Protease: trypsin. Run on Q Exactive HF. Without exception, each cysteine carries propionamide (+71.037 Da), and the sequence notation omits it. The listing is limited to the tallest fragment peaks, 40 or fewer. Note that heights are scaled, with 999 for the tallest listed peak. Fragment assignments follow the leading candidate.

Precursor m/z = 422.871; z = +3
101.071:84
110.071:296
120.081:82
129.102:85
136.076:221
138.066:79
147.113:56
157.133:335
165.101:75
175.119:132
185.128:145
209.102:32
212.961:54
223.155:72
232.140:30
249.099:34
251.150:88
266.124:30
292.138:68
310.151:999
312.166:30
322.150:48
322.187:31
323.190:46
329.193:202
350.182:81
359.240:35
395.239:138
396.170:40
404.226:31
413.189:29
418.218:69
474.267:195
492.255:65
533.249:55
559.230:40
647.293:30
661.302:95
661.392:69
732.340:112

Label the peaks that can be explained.
175.119 y(1), 232.140 y(2), 329.193 y(3), 165.101 y(3)^2, 492.255 y(4), 266.124 b(2), 413.189 b(3), 647.293 b(5), 312.166 y(3)-NH3, 249.099 b(2)-NH3, 396.170 b(3)-NH3, 559.230 b(4)-NH3, 101.071 a(1), 110.071 immonium H, 120.081 immonium F, 136.076 immonium Y

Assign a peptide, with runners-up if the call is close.
QHFYAQYPGR (confidence 99%)